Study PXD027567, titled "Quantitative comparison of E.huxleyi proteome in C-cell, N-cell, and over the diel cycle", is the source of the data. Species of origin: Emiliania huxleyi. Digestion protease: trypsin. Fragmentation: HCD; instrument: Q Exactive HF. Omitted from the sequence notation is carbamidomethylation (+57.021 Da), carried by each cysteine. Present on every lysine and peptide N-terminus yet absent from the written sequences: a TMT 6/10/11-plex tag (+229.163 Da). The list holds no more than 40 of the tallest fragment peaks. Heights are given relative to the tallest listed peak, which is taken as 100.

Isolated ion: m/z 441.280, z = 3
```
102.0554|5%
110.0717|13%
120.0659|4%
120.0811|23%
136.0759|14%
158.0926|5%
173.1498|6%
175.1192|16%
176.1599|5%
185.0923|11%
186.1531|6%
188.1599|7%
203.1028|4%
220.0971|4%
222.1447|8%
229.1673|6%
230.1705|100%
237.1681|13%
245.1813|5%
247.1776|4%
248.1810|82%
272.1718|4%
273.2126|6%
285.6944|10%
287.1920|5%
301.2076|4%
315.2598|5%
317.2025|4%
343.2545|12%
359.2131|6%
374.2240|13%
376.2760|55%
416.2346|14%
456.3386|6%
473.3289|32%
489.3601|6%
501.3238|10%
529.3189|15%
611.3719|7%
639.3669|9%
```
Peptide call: GSPPAIPPK, 99%
Modifications: only the fixed ones | Intensity explained: 43% | Cleavages seen: 6 of 8 | Precursor neutral mass: 1320.818 Da | Residues whose order the peaks leave open: P3-A5
Peak assignments: cleaved tag 230.1705; y2++ 237.1681; y3++ 285.6944; b1 287.1920; b2 374.2240; y1 376.2760; y2 473.3289; a5 611.3719; b5 639.3669